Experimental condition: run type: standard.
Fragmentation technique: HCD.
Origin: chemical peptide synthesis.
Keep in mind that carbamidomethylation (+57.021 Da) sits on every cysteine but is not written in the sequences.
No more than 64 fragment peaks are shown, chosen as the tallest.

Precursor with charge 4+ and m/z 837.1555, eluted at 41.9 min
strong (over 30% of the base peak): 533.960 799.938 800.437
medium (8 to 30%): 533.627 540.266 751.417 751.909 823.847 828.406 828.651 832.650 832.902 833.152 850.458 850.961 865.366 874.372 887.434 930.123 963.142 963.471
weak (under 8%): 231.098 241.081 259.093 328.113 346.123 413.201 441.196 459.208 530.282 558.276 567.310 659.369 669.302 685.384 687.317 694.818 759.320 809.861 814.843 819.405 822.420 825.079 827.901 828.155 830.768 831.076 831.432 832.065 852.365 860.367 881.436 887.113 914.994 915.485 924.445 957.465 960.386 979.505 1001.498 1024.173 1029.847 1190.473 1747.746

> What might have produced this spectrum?
EESLVEGEKEEEEETPPSPWVIHPNDVLK (near certain)

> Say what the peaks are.
231.098: a2 | 241.081: b2-H2O | 259.093: b2 | 328.113: b3-H2O | 346.123: b3 | 441.196: b4-H2O | 459.208: b4 | 530.282: a5 | 533.627: y14+++ | 533.960: y14+++ isotope | 540.266: b5-H2O | 558.276: b5 | 567.310: y15+++ | 659.369: y11++ | 669.302: b6-H2O | 685.384: y6 | 687.317: b6 | 694.818: b12++ | 751.417: y13++ | 759.320: b13++ | 799.938: y14++ | 800.437: y14++ isotope | 814.843: b14-H2O++ | 823.847: b14++ | 825.079: y21+++ | 832.650: precursor-H2O++++ | 832.902: precursor-NH3++++ | 833.152: precursor-NH3++++ isotope | 850.458: y15++ | 850.961: y15++ isotope | 865.366: b15-H2O++ | 874.372: b15++ | 887.113: y23+++ | 914.994: y16++ | 930.123: y24+++ | 963.142: y25+++ | 963.471: y25+++ isotope | 979.505: y17++ | 1029.847: y27+++ | 1747.746: b15

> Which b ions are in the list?
b2, b3, b4, b5, b6, b12, b13, b14 and b15.